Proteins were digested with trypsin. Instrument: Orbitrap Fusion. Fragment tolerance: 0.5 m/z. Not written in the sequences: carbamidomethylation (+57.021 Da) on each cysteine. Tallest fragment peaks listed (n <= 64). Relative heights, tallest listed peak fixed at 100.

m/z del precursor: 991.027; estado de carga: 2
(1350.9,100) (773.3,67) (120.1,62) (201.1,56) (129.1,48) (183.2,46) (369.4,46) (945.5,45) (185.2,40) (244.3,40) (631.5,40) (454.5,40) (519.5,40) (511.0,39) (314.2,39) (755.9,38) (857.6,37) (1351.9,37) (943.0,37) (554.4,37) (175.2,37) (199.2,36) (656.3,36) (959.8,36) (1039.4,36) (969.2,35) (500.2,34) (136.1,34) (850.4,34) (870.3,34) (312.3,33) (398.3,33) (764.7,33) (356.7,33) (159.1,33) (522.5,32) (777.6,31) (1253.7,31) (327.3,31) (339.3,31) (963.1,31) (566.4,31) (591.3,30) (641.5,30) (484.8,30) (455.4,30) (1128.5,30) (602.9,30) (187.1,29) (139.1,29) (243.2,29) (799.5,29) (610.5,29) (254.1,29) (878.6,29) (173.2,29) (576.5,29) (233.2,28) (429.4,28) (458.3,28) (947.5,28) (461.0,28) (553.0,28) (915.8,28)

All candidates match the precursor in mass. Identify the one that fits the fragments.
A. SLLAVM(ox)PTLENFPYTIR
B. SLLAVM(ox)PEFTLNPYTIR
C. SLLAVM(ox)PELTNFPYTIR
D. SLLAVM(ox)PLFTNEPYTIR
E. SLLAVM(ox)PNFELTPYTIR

The peptide is SLLAVM(ox)PTLENFPYTIR (A). In terms of matched b and y ions, the counts are 11 for A, 9 for B, 9 for C, 8 for D and 8 for E.

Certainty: 99%
Peak identities: {"y11": 1350.9, "imm. F": 120.1, "b2": 201.1, "b2-H2O": 183.2, "b6": 631.5, "b3": 314.2, "y11 isotope": 1351.9, "y1": 175.2, "y8": 1039.4, "imm. Y": 136.1, "y10": 1253.7, "a2": 173.2, "y16^2+": 947.5}